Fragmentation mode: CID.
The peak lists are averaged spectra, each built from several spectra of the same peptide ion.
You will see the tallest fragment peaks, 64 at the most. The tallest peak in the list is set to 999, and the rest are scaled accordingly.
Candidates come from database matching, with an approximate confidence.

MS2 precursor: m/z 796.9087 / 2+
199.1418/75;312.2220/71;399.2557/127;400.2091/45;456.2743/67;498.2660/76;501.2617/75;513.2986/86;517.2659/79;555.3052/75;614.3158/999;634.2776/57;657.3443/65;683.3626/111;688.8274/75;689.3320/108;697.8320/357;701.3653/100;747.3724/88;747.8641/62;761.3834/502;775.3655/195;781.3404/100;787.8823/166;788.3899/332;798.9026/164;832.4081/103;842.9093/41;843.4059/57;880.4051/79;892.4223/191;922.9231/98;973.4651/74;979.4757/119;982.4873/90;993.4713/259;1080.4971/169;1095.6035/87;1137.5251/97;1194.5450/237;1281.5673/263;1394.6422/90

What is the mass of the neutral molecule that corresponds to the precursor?
In daltons, 1591.803, from (m/z − 1.00728) × 2.

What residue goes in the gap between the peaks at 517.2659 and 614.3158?
Here the gap is 97.0499, a match for proline (P) with its residue mass of 97.0528.

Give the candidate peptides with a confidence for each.
#1 VVLSGGSTMFPGIGDR: secure, 99%

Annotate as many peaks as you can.
y5 = 517.27, y6 = 614.32, y7 = 761.38, y8 = 892.42, y9 = 993.47, y10 = 1080.50, y11 = 1137.53, y12 = 1194.55, y13 = 1281.57, y14 = 1394.64, y14^2+ = 697.83, y15^2+ = 747.37, b2 = 199.14, b3 = 312.22, b4 = 399.26, b5 = 456.27, b6 = 513.30, b8 = 701.37, b9 = 832.41, b10 = 979.48, y14-18^2+ = 688.83, b8-18 = 683.36, parent-18^2+ = 787.88, parent-17^2+ = 788.39, y14-18^2+ isotope = 689.33, y15^2+ isotope = 747.86

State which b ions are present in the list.
b2, b3, b4, b5, b6, b8, b9 and b10.

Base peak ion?
Identity of m/z 614.3158: y6 - the last 6 residues (PGIGDR), charge 1+.

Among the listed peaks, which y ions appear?
y5, y6, y7, y8, y9, y10, y11, y12, y13, y14 and y15.